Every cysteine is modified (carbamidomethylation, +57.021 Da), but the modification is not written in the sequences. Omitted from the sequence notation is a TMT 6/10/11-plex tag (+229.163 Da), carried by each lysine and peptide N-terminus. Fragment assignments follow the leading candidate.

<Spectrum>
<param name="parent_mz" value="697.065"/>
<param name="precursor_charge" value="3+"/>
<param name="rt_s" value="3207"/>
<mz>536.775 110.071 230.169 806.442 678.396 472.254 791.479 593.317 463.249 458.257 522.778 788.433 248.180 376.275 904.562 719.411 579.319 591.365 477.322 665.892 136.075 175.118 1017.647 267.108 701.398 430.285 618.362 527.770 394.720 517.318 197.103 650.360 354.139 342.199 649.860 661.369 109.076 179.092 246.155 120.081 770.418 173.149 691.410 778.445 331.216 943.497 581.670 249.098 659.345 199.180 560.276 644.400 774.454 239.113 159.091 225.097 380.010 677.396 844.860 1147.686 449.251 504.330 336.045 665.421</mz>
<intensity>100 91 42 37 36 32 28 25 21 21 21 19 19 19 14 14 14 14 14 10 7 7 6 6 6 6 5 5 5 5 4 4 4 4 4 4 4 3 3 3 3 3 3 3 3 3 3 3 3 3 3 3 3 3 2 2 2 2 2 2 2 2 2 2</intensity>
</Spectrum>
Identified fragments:
b8 2+	536.775
imm. H	110.071
tag ion	230.169
b6	806.442
y4	678.396
b7 2+	472.254
y5	791.479
b9 2+	593.317
b7-H2O 2+	463.249
b6-H2O	788.433
y1	376.275
y6	904.562
b5	719.411
y3	591.365
y2	477.322
y7	1017.647
int. HE	267.108
b5-H2O	701.398
b2	430.285
b4	618.362
b8-H2O 2+	527.770
b3	517.318
int. SH-CO	197.103
b10 2+ M+1	650.360
int. SHE	354.139
b10 2+	649.860
y4-NH3	661.369
a6	778.445
b1	331.216
b7	943.497
int. HE-H2O	249.098
y5-NH3	774.454
int. HE-CO	239.113
int. SH	225.097
Possible identities:
* TVSTTSHEIILSNTK (prob. 99%)
Mods: only the fixed ones | Elemental formula: C85[13C]8H159N21[15N]2O30 | Calculated mass: 2088.1832 Da | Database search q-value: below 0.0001

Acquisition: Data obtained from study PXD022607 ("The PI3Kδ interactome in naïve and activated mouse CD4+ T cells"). Taxonomy: Mus musculus. Conditions of this sample: material: CD4+ T cell blasts; extract: streptavidin affinity purification; mixed: p110δ-AviTag vs control pull-down, unstimulated vs TCR-stimulated. Protein cleavage by trypsin. Which instrument and fragmentation? Q Exactive Plus and HCD.